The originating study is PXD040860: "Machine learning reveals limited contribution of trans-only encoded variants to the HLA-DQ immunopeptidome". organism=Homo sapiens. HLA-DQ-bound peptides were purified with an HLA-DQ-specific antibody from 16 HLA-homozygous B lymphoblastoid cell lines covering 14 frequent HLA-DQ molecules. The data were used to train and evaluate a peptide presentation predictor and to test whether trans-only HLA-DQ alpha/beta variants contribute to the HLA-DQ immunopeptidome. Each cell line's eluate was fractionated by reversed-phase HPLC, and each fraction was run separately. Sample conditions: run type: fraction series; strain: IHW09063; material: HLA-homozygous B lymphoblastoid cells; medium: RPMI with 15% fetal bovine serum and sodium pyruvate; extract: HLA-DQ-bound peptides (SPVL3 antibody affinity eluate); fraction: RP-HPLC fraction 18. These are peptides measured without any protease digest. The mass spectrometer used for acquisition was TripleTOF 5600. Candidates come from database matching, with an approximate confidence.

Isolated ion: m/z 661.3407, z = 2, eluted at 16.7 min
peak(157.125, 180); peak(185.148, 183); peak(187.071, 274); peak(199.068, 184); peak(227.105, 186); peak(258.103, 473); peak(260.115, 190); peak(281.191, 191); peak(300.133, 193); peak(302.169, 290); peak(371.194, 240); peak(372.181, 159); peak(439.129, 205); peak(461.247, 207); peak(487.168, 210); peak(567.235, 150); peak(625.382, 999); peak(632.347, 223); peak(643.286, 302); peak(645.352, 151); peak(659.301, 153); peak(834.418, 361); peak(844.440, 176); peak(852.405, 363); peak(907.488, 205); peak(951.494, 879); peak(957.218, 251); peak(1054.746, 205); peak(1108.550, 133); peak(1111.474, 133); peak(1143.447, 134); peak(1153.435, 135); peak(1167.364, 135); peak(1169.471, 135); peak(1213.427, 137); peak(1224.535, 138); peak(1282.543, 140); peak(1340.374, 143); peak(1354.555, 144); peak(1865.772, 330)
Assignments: 302.169 = y(3) +PSV; 632.347 = y(6) +KDS; 852.405 = y(8) +GY; 951.494 = y(9) +V; 187.071 = b(2) +DA; 258.103 = b(3) +A; 371.194 = b(4) +I; 834.418 = y(8)-H2O
Top candidate: DAAIVGYKDSPSV
Confidence in the match: near certain, 99%
Calculated mass: 1320.6561 Da
Precursor mass error: +8.1 ppm
Bonds covered: 6 of 12
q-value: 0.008
Protein's organism: Homo sapiens